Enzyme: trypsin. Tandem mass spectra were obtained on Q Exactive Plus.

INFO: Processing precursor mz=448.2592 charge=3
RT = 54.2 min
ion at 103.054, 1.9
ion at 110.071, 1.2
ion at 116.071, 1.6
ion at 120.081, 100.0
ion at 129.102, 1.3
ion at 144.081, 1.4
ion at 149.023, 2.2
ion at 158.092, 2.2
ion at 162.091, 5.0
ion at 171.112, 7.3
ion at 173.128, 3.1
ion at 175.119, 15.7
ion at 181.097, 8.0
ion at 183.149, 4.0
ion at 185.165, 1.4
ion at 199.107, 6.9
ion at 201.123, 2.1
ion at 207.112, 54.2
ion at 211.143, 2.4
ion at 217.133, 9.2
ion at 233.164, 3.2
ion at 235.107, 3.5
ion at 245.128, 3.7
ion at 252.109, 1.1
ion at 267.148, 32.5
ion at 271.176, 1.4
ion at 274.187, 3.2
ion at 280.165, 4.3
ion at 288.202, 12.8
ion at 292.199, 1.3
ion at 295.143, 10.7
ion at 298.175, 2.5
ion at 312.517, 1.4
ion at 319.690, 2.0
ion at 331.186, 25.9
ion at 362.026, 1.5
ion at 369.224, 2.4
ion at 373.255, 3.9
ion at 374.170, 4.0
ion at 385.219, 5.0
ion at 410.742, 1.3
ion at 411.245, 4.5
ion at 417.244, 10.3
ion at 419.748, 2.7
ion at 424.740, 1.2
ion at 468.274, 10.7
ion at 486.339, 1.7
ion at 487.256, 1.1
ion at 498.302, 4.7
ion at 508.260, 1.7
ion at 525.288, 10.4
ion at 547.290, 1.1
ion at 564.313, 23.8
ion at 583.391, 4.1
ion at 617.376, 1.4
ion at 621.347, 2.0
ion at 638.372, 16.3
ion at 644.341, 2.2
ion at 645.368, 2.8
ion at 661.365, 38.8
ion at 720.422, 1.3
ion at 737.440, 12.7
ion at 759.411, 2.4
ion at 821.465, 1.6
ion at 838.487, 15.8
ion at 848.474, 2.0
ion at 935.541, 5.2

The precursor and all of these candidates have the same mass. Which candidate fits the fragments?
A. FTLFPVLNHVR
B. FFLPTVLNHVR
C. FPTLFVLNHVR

The answer is B. The matched b and y ions number 8 for A, 13 for B and 9 for C.

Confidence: secure, 99%
Explained peaks:
y1+ +R 175.12
y2+ +V 274.19
y3+ +H 411.25
y4+ +N 525.29
y5+ +L 638.37
y5++ 319.69
y6+ +V 737.44
y6++ 369.22
y7+ +T 838.49
y7++ 419.75
y8+ +P 935.54
y8++ 468.27
y8+++ 312.52
b2+ +FF 295.14
y1-NH3+ 158.09
y4-NH3+ 508.26
y5-NH3+ 621.35
y7-NH3+ 821.47
y7-H2O++ 410.74
a2+ 267.15
PT-CO internal 171.11
TV-CO internal 173.13
PT-H2O internal 181.10
LP-CO internal 183.15
PT internal 199.11
TV internal 201.12
LP internal 211.14
NH internal 252.11
PTV-H2O internal 280.17
PTV internal 298.18
H immonium 110.07
F immonium 120.08